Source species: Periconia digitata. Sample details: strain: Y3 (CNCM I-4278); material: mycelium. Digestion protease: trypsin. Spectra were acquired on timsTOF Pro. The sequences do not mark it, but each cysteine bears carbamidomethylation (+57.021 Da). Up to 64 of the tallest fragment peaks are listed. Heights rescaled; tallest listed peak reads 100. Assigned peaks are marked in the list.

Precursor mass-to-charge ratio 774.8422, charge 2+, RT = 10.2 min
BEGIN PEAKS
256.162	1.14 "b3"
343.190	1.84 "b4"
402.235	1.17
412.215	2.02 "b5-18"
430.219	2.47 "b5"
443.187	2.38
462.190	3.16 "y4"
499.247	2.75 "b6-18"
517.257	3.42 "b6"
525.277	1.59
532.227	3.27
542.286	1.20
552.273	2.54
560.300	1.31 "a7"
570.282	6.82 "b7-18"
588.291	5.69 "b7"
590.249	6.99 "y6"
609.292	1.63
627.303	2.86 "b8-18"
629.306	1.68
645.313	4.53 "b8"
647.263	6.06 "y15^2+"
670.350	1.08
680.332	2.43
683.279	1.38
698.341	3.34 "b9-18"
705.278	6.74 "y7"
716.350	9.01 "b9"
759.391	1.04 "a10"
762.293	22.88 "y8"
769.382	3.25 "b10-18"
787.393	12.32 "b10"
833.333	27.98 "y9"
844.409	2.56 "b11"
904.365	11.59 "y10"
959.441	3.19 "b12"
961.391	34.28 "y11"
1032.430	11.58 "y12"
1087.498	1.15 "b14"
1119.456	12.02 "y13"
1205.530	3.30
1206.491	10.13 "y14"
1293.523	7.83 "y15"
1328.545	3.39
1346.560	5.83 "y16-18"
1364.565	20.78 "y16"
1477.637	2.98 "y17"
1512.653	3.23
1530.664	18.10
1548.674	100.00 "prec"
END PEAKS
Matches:
1. ALASSSAGAAGDGAGDDR, 99%
Modifications: none | Elemental formula: C59H97N21O28 | Intensity explained: 88% | Protein: Sorting nexin-4 (PDIGIT_LOCUS2229, A0A9W4U3E3) | Protein positions: 419-436 | Measured neutral mass: 1547.670 Da